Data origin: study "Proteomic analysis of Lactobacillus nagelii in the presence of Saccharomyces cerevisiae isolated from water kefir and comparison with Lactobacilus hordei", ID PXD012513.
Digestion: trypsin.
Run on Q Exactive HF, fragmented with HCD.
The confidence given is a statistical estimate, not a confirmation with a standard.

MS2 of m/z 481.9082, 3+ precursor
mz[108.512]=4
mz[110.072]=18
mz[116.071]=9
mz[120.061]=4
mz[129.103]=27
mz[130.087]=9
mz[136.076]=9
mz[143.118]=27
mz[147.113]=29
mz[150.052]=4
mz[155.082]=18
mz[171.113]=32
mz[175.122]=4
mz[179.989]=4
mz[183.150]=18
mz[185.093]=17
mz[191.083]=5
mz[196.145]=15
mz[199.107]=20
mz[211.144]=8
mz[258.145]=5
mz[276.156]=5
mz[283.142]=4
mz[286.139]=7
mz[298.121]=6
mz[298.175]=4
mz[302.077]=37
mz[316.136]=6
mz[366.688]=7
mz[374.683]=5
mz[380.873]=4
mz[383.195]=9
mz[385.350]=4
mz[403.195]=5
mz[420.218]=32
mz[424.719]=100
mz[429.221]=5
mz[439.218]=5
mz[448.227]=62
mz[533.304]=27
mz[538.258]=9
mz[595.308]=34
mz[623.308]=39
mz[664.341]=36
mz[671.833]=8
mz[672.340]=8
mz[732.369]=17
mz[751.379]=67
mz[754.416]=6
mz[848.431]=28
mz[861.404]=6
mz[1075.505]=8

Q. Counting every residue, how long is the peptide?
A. Length: 13 residues.

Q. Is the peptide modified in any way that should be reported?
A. No, there is none to report.

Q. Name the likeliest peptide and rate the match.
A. TPGIDVEHGVYEK
Match probability: 99%

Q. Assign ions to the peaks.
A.
| m/z | ion |
|---|---|
| 448.227 | y12^3 |
| 623.308 | y11^2 |
| 595.308 | y5 |
| 171.113 | a2 |
| 147.113 | y1 |
| 129.103 | y1-H2O |
| 199.107 | b2 |
| 110.072 | imm H |
| 732.369 | y6 |
| 130.087 | y1-NH3 |
| 538.258 | y9^2 |
| 383.195 | int. PGID |
| 136.076 | imm Y |
| 672.340 | y12^2 13C |
| 1075.505 | y9 |
| 671.833 | y12^2 |
| 366.688 | y6^2 |
| 286.139 | int. GID |
| 861.404 | y7 |
| 439.218 | y3 |
| 276.156 | y2 |
| 258.145 | y2-H2O |
Apparently also in the isolation window: IPSMITSGR, 2+, precursor 481.26. Ions: b2 211.144, b3 298.175, y4 420.218, y5 533.304, y6 664.341, y7 751.379, y8 848.431